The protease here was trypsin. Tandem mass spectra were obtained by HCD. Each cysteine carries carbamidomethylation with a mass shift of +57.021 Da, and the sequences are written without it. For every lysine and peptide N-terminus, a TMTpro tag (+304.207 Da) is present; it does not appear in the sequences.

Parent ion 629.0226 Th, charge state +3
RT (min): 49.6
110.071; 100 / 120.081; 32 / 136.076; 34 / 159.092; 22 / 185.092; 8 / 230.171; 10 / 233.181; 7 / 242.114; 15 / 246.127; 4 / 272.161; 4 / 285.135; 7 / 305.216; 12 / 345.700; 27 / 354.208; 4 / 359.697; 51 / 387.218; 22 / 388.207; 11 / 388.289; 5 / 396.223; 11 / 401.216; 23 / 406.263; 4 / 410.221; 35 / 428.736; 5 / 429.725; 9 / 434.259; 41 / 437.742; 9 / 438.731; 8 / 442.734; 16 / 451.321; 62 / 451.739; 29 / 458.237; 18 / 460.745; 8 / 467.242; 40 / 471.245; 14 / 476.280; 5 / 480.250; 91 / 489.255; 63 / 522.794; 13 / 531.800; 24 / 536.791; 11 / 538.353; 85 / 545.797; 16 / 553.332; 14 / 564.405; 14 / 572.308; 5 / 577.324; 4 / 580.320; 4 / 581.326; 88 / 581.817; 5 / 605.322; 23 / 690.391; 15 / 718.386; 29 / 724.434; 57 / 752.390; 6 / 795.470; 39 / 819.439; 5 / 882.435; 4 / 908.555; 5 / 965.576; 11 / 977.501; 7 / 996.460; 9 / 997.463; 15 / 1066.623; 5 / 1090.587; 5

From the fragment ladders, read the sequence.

Charge 3+ and m/z 629.0226 put the neutral mass of the precursor at 1884.046 Da.

y series read C-terminus first; origin at water plus a proton (19.018):
y1 451.321: +432.303 = K(+304.21)
y2 538.353: +87.032 = S
y3 724.434: +186.081 = W
y4 795.470: +71.036 = A
y5 908.555: +113.085 = L/I
y6 965.576: +57.021 = G
y7 1066.623: +101.047 = T
From the last y ion to the intact peptide (MH+): 818.43 = unidentified residues

The b series is read from the N-terminus and starts from a proton (1.007):
b1 434.259: +433.252 = E with the terminal +304.21
b2 581.326: +147.067 = F
b3 718.386: +137.060 = H
b4 819.439: +101.053 = T
b6 977.501: +158.062 = a gap (could be A + S, or G + T, in either order)
b7 1090.587: +113.086 = L/I

The peptide in the match is EFHTTGLAWSK, at 1884.039 Da by calculation. Caveat: nothing in these steps tells L from I.

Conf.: near certain, 99%
Annotation: [(110.071, "H immonium"), (120.081, "F immonium"), (159.092, "W immonium"), (272.161, "internal-TGL"), (285.135, "internal-FH"), (305.216, "intact tag"), (354.208, "y3-NH3++"), (359.697, "b3++"), (401.216, "b4-H2O++"), (406.263, "a1+"), (410.221, "b4++"), (434.259, "b1+"), (451.321, "y1+"), (451.739, "b5-H2O++"), (460.745, "b5++"), (480.250, "b6-H2O++"), (489.255, "b6++"), (536.791, "b7-H2O++"), (538.353, "y2+"), (545.797, "b7++"), (553.332, "a2+"), (572.308, "b8-H2O++"), (581.326, "b2+"), (690.391, "a3+"), (718.386, "b3+"), (724.434, "y3+"), (795.470, "y4+"), (819.439, "b4+"), (908.555, "y5+"), (965.576, "y6+"), (977.501, "b6+"), (1066.623, "y7+"), (1090.587, "b7+")]